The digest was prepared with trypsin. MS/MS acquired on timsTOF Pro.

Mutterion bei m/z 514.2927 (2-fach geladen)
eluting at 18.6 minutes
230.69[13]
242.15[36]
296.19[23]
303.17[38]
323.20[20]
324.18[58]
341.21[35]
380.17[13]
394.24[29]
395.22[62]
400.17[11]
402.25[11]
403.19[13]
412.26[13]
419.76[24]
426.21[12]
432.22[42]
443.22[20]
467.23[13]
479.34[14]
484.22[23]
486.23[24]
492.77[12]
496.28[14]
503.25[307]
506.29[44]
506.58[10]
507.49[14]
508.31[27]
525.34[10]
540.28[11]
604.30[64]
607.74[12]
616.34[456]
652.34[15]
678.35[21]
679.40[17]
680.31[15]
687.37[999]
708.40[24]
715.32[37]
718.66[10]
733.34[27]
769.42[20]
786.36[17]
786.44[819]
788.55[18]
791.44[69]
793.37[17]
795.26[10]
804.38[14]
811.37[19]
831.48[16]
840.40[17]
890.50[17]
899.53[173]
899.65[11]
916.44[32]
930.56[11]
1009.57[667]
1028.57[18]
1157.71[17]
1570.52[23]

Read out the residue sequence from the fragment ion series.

Precursor m/z 514.2927, charge 2+, neutral mass 1026.571 Da.

y series, C-terminal residue first, counted from water plus a proton (19.018):
y2 303.17: +284.15 = a gap, perhaps Q + R
y3 432.22: +129.05 = E
y4 503.25: +71.03 = A
y5 616.34: +113.09 = L/I
y6 687.37: +71.03 = A
y7 786.44: +99.07 = V
y8 899.53: +113.09 = L/I
Step from the last y ion to MH+: 128.05 = Q

From the N-terminus, the b series, with one proton (1.007) as its origin:
b2 242.15: +241.14 = a gap, perhaps L/I + Q
b3 341.21: +99.06 = V
b5 525.34: +184.13 = a gap, perhaps A + L/I

Combined: QLVALAE[284.15 Da]. These steps give only the mass of each gap. L is written for L/I.

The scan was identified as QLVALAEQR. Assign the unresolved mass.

Gap 284.15 -> QR (284.160)
Peptide mass: 1026.582 Da (calculated).

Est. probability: 99%
Annotated peaks:
| m/z | ion |
|---|---|
| 242.15 | b2 |
| 303.17 | y2 |
| 323.20 | b3-H2O |
| 341.21 | b3 |
| 394.24 | b4-H2O |
| 395.22 | b4-NH3 |
| 432.22 | y3 |
| 486.23 | y4-NH3 |
| 503.25 | y4 |
| 508.31 | b5-NH3 |
| 525.34 | b5 |
| 616.34 | y5 |
| 687.37 | y6 |
| 769.42 | y7-NH3 |
| 786.44 | y7 |
| 899.53 | y8 |